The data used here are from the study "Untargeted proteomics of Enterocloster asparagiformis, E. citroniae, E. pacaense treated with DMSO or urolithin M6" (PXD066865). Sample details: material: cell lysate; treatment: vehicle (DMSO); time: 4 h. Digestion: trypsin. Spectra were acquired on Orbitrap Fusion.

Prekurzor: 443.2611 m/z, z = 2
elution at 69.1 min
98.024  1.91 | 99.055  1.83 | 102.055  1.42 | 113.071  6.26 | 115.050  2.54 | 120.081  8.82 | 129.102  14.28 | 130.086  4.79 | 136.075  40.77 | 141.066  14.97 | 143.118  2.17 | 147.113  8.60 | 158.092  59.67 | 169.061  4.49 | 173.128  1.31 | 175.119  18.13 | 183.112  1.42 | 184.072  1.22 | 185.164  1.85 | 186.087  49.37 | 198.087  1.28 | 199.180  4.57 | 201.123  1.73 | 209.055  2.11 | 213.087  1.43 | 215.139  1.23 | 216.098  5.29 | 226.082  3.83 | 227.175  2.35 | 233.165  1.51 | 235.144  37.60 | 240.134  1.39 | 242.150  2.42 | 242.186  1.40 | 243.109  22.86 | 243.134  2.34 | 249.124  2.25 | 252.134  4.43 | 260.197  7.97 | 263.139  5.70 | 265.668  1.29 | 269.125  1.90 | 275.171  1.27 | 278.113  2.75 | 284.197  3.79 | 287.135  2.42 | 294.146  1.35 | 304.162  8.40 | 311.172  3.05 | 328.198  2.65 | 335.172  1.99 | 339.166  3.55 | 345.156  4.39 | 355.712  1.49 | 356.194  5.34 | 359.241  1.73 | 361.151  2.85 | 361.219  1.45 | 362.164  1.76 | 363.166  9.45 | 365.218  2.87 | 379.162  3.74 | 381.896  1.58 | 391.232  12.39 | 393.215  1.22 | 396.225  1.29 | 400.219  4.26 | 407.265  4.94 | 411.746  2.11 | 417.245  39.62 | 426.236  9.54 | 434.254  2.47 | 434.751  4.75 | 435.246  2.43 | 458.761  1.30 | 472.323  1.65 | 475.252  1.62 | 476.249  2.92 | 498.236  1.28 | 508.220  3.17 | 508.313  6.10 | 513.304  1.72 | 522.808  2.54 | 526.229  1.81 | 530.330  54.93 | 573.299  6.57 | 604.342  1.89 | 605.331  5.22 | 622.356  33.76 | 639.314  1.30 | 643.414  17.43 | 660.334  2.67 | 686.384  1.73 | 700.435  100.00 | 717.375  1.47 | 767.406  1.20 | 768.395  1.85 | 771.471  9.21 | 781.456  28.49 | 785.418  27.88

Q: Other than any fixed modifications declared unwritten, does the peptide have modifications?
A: Nope.

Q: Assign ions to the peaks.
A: 175.119 is y1 +R, 304.162 is y2 +E, 417.245 is y3 +L, 530.330 is y4 +I, 265.668 is y4^2, 643.414 is y5 +L, 700.435 is y6 +G, 771.471 is y7 +A, 186.087 is b2 +NA, 243.109 is b3 +G, 356.194 is b4 +L, 287.135 is y2-NH3, 400.219 is y3-NH3, 513.304 is y4-NH3, 169.061 is b2-NH3, 226.082 is b3-NH3, 339.166 is b4-NH3, 158.092 is a2, 328.198 is a4, 434.254 is precursor-H2O^2, 434.751 is precursor-NH3^2, 199.180 is int(LI-CO), 215.139 is int(LE-CO), 227.175 is int(LI), 242.150 is int(AGL), 243.134 is int(LE), 284.197 is int(GLI), 102.055 is Imm-E

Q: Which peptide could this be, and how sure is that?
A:
1) NAGLILER, 99%
Likely also present: VYNTFIK [z=2] - 147.113 is y1, 260.197 is y2, 263.139 is b2, 407.265 is y3, 508.313 is y4, 622.356 is y5, 785.418 is y6